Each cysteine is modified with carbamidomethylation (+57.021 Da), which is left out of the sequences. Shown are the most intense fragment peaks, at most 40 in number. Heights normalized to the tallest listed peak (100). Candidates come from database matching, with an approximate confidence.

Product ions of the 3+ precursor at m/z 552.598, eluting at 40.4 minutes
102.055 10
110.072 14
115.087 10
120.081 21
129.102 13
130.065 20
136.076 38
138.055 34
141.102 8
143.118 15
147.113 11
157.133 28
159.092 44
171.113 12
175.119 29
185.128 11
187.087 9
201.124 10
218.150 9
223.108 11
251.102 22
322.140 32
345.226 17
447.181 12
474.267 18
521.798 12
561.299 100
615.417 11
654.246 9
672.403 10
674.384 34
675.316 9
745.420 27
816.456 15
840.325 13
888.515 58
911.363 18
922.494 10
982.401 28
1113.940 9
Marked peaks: y1 = 175.119; y3 = 345.226; y4 = 474.267; y5 = 561.299; y6 = 674.384; y7 = 745.420; y8 = 816.456; b6 = 654.246; b7 = 840.325; b8 = 911.363; b9 = 982.401; b8-H2O 2+ = 447.181; int(VA-CO) = 143.118; int(AI-CO) = 157.133; int(VA) = 171.113; int(AI) = 185.128; int(IS) = 201.124; immonium E = 102.055; immonium H = 110.072; immonium W = 159.092
Possible sequences:
1) GQHDSEWAAISEVAR	high, 99%
Calculated mass: 1654.7699 Da; Explained intensity: 56%; Bond coverage: 8 of 14; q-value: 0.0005; Source protein: Insertion element IS6110 uncharacterized 12.0 kDa protein (Rv0795, P9WKH5); Protein's organism: Mycobacterium tuberculosis

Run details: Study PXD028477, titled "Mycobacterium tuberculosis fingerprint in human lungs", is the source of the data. Species in the dataset: Homo sapiens and Mycobacterium tuberculosis H37Rv. Cleavage enzyme: trypsin. What were the spectra measured on? Q Exactive HF-X.